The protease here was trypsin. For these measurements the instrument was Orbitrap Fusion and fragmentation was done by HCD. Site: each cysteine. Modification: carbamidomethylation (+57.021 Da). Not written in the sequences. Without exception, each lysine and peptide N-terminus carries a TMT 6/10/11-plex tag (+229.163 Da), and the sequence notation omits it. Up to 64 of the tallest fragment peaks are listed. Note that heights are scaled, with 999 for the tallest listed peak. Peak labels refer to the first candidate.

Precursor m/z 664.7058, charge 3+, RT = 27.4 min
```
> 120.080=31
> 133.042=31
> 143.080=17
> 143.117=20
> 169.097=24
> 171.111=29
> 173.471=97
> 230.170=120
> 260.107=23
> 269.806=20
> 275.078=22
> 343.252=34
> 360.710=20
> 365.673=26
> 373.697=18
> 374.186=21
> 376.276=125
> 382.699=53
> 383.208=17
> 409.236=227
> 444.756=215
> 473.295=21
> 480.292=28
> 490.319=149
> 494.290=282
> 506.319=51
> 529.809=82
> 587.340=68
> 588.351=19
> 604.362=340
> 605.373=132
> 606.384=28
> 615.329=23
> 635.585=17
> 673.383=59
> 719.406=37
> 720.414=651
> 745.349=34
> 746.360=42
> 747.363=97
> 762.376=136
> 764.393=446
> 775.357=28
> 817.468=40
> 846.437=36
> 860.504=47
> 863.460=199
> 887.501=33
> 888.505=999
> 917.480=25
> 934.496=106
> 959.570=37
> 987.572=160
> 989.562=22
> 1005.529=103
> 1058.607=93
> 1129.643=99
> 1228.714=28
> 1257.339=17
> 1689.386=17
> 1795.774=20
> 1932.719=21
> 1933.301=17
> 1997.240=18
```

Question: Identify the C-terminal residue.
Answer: Lysine (K).

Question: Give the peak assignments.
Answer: [(133.042, "imm(C(cam))"), (143.080, "int AA"), (143.117, "int AV-CO"), (169.097, "int PA"), (171.111, "int AV"), (230.170, "tag ion"), (260.107, "int VC"), (343.252, "b(1)"), (374.186, "y(4)-NH3++"), (376.276, "y(1)"), (382.699, "y(4)++"), (473.295, "y(2)-NH3"), (490.319, "y(2)"), (506.319, "b(2)"), (587.340, "y(3)-NH3"), (604.362, "y(3)"), (720.414, "b(4)"), (747.363, "y(4)-NH3"), (764.393, "y(4)"), (817.468, "b(5)"), (846.437, "y(5)-NH3"), (860.504, "a(6)"), (863.460, "y(5)"), (888.505, "b(6)"), (917.480, "y(6)-NH3"), (934.496, "y(6)"), (959.570, "a(7)"), (987.572, "b(7)"), (1005.529, "y(7)"), (1058.607, "b(8)"), (1129.643, "b(9)"), (1228.714, "b(10)")]

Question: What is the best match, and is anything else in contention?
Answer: LYVDPAVAAVCNNK (confident)

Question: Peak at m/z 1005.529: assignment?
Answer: m/z 1005.529 is labelled y(7), which refers to the last 7 residues (AAVCNNK), charge 1+.

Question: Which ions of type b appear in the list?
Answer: b1, b2, b4, b5, b6, b7, b8, b9 and b10.

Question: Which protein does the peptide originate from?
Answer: Pherophorin-C3 protein (CHLRE_06g278162v5, Q3HTK4), residues 317 to 330.

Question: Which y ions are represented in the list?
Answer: y1, y2, y3, y4, y5, y6 and y7.